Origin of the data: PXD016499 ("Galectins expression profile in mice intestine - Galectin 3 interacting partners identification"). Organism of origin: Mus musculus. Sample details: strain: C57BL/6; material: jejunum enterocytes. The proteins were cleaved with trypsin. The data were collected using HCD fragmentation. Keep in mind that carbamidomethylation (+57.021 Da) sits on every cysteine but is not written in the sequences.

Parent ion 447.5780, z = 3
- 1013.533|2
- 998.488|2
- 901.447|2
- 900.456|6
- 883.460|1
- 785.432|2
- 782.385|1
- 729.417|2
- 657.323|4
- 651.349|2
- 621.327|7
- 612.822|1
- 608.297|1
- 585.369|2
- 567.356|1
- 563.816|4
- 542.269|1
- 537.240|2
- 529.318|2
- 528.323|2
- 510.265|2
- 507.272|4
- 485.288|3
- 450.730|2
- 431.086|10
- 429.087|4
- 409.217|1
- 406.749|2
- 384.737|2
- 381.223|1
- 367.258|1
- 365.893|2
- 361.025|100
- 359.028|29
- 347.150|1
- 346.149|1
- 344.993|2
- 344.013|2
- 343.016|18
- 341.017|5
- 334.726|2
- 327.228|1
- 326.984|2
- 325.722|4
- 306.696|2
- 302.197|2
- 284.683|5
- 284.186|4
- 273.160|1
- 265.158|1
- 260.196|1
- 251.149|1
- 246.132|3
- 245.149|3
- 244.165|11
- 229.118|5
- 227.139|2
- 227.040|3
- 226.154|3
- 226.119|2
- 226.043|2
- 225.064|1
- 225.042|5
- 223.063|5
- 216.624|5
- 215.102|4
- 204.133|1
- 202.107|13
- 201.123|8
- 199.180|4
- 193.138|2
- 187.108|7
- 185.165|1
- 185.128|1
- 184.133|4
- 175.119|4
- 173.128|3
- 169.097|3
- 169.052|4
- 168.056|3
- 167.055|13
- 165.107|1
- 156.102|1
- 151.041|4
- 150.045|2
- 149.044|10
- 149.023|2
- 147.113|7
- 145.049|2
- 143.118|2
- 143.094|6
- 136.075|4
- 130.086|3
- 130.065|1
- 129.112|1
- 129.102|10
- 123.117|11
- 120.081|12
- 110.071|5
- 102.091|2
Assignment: VDLIDKFEHPK
Estimated probability: 0.99
Mass error: -1.1 ppm | Intensity explained: 19% | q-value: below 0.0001 | Precursor neutral mass: 1339.712 Da | Stretches of unproven order: K6-F7
Peak annotations: Imm-F at 120.081 | y2+ at 244.165 | y1-H2O+ at 129.102 | a2+ at 187.108 | y10++ at 621.327 | y1+ at 147.113 | y7+ at 900.456 | Imm-H at 110.071 | y9++ at 563.816 | b2+ at 215.102 | y8++ at 507.272 | y1-NH3+ at 130.086 | y2-H2O+ at 226.154 | y7++ at 450.730 | y4+ at 510.265 | y2-NH3+ at 227.139 | y8+ at 1013.533 | y6+ at 785.432 | y3+ at 381.223